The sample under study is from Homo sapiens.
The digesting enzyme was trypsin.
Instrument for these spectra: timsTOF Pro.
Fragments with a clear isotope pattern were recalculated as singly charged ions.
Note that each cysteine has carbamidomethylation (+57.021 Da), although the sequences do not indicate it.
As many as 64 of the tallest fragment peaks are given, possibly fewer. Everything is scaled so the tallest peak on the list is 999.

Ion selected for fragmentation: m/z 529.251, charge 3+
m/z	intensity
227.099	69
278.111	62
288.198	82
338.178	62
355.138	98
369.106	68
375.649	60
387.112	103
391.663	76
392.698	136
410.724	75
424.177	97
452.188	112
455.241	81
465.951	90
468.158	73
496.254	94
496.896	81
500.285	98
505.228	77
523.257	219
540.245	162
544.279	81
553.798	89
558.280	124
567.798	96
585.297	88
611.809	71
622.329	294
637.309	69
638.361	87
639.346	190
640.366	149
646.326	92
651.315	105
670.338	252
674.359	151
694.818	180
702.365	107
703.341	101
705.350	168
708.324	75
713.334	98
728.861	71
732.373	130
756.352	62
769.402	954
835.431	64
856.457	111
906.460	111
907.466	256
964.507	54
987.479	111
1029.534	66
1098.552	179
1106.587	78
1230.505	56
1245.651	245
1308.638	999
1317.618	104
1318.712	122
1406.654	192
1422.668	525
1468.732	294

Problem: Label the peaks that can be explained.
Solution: 622.33 = y5 | 769.40 = y6 +F | 906.46 = y7 +H | 1106.59 = y9 +SL | 553.80 = y9 2+ | 1308.64 = y11 +SD | 1422.67 = y12 +N | 278.11 = b2 +YN | 703.34 = y12-NH3 2+ | 523.26 = precursor-H2O 3+

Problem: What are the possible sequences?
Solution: YNSDSLHFSNVFR (confident)

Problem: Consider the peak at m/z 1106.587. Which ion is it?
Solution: It is y9 at m/z 1106.587: the last 9 residues (SLHFSNVFR), charge 1+.

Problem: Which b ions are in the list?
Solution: b2.